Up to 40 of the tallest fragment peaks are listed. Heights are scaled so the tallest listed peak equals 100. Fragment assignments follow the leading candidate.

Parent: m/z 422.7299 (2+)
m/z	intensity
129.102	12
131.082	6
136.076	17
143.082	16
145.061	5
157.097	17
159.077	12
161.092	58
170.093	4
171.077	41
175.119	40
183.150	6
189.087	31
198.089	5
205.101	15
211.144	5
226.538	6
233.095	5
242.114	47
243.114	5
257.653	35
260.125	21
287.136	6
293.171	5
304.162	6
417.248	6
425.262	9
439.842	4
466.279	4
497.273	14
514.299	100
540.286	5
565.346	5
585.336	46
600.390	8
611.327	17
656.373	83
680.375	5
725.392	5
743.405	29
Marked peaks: y1 +R (175.12) | y2 +E (304.16) | y3 +I (417.25) | y4 +P (514.30) | y4(2+) (257.65) | y5 +A (585.34) | y5(2+) (293.17) | y6 +A (656.37) | y7 +S (743.41) | b2 +TS (189.09) | b3 +A (260.13) | y2-NH3 (287.14) | y4-NH3 (497.27) | y7-H2O (725.39) | b2-H2O (171.08) | b3-H2O (242.11) | a2 (161.09) | internal SA-CO (131.08) | internal AA (143.08) | internal SA (159.08) | internal PI-CO (183.15) | internal PI (211.14)
Top hit: TSAAPIER
Match confidence: high
Monoisotopic mass: 843.4450 Da
Precursor mass error: +0.3 ppm
Intensity explained: 81%
Observed mass: 843.445 Da
Residues whose order the peaks leave open: none

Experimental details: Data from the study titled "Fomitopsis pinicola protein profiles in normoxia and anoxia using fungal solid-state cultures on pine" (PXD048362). The sample was taken from Fomitopsis pinicola. Proteolytic enzyme: trypsin. Instrument = Orbitrap Exploris 480.